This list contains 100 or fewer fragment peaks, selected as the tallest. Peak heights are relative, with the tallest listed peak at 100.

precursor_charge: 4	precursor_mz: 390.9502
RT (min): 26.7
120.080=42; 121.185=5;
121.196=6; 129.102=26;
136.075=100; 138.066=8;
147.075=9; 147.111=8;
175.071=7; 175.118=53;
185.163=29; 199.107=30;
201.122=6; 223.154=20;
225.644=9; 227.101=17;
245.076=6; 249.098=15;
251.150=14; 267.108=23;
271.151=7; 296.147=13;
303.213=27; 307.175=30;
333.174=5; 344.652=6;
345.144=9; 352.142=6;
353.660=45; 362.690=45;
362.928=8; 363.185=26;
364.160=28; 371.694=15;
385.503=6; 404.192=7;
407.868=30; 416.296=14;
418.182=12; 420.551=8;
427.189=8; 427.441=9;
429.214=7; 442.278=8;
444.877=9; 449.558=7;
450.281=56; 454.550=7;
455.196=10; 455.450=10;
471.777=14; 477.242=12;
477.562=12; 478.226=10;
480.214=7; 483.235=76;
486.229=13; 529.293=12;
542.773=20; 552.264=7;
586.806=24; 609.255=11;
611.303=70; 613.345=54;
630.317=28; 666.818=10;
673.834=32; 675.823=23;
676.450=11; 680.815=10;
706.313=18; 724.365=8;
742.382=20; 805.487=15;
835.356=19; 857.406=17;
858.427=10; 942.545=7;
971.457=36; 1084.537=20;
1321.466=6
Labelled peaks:
* 120.080 = Imm-F
* 136.075 = Imm-Y
* 175.118 = y1
* 199.107 = PE-28 internal
* 223.154 = HI-28 internal
* 225.644 = y3^2
* 227.101 = PE internal
* 245.076 = DE internal
* 249.098 = EH-18 internal
* 251.150 = HI internal
* 267.108 = EH internal
* 303.213 = y2
* 307.175 = y4^2
* 362.690 = y5-18^2
* 363.185 = y5-17^2
* 364.160 = PEH internal
* 371.694 = y5^2
* 407.868 = y9^3
* 429.214 = y6^2
* 450.281 = y3
* 477.242 = b4
* 483.235 = y11^3
* 486.229 = y7^2
* 542.773 = y8^2
* 611.303 = y9^2
* 613.345 = y4
* 666.818 = y10-18^2
* 675.823 = y10^2
* 706.313 = PEHIND internal
* 742.382 = y5
* 857.406 = y6
* 971.457 = y7
* 1084.537 = y8
Sequence: IPEHINDEYFKR 0.99
Mods: none | Molecular formula: C71H105N19O21 | Theoretical neutral mass: 1559.7732 Da | Share of listed intensity explained: 64% | Protein match: Large ribosomal subunit protein eL6 (rpl-6, P47991) | Protein positions: 136-147 | Order not fixed by the main ion series: none

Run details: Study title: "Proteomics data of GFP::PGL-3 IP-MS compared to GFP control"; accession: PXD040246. The sample was obtained from Caenorhabditis elegans. Experimental condition: material: embryos; treatment: heat stress (26 °C); extract: GFP-Trap immunoprecipitation. Peptides were produced with trypsin as the protease. Run on Orbitrap Exploris 480, fragmented with HCD.